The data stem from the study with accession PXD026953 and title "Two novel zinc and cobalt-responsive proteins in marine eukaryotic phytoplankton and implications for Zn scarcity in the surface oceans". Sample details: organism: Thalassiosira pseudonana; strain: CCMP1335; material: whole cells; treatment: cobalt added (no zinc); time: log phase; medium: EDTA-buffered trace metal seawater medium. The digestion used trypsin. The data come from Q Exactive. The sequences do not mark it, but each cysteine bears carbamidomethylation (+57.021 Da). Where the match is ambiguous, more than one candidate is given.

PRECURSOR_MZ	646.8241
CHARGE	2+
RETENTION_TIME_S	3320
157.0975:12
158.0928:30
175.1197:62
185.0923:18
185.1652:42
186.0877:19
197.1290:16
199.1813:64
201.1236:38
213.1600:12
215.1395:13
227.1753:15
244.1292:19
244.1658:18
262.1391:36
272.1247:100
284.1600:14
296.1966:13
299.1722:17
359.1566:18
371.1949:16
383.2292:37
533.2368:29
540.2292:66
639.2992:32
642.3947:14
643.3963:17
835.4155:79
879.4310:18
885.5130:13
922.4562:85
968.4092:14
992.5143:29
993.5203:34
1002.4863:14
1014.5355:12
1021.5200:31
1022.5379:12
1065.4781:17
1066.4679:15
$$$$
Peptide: GDVVSPVVYDDK
Assignment confidence: very high
Mods: none
Molecular formula: C57H89N13O21
Error: +3.1 ppm
Bonds covered: 6 of 11
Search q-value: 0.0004
Source protein: Uncharacterized protein (THAPSDRAFT_11337, B8LDR1)
Protein positions: 305-316
Neutral mass: 1291.634 Da
Order taken from the database: G1-V3, P6-V7, Y9-D10, D11-K12
Fragment matches: 272.12 is b3; 922.46 is y8; 835.42 is y7; 540.23 is y4; 383.23 is int. VVSP; 262.14 is y2; 639.30 is y5; 1021.52 is y9; 244.13 is a3; 185.09 is int. SP; 359.16 is y3-H2O; 371.19 is b4; 197.13 is int. PV; 284.16 is int. VSP; 296.20 is int. PVV; 157.10 is int. SP-CO